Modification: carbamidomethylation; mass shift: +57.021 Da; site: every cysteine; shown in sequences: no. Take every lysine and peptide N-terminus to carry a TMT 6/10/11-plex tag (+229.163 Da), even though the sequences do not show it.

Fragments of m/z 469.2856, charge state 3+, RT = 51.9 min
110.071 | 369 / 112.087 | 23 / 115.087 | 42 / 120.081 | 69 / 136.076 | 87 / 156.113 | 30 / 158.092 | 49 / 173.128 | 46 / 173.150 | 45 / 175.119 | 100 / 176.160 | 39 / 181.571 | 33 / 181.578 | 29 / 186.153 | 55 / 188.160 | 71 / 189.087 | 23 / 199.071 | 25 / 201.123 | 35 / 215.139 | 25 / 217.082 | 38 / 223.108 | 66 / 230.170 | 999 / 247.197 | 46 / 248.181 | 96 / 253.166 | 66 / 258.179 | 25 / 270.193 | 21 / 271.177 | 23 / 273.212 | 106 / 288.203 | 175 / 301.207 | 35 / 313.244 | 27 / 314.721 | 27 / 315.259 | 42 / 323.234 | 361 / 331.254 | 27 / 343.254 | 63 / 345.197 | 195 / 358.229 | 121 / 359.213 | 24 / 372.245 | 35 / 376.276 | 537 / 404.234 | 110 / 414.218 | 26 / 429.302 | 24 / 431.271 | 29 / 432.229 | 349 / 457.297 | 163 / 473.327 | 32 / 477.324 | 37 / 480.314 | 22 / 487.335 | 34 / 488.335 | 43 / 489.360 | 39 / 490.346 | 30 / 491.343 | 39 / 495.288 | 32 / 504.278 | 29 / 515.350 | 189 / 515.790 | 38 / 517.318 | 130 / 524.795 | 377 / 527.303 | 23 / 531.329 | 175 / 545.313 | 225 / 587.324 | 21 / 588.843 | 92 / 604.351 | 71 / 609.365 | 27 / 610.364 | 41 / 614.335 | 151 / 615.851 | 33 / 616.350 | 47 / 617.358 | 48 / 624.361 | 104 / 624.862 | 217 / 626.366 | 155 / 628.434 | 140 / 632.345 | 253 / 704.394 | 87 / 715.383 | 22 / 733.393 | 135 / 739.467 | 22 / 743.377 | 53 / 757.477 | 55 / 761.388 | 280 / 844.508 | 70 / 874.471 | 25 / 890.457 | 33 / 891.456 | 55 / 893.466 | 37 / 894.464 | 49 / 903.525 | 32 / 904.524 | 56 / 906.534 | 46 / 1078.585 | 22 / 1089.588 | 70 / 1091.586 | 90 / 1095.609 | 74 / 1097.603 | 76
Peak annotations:
- 376.276: y1 +K
- 323.234: y3(2+) +LR
- 431.271: y5(2+) +SE
- 531.329: y7(2+) +SL
- 345.197: b1 +D
- 432.229: b2 +S
- 545.313: b3 +L
- 632.345: b4 +S
- 761.388: b5 +E
- 874.471: b6 +L
- 515.790: b7(2+) +R
- 515.350: y2-17
- 258.179: y2-17(2+)
- 628.434: y3-17
- 314.721: y3-17(2+)
- 757.477: y4-17
- 844.508: y5-17
- 414.218: b2-18
- 527.303: b3-18
- 614.335: b4-18
- 743.377: b5-18
- 404.234: a2
- 517.318: a3
- 604.351: a4
- 733.393: a5
- 112.087: imm. R-17
- 230.170: tag ion
Assignment: DSLSELRK - almost certain
PTMs: only the fixed ones | Precursor mass error: +0.5 ppm | Matched intensity: 50% | Bond coverage: 7 of 7

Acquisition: Taxon: Mus musculus. The protease used was trypsin. Acquisition: HCD on Orbitrap Eclipse.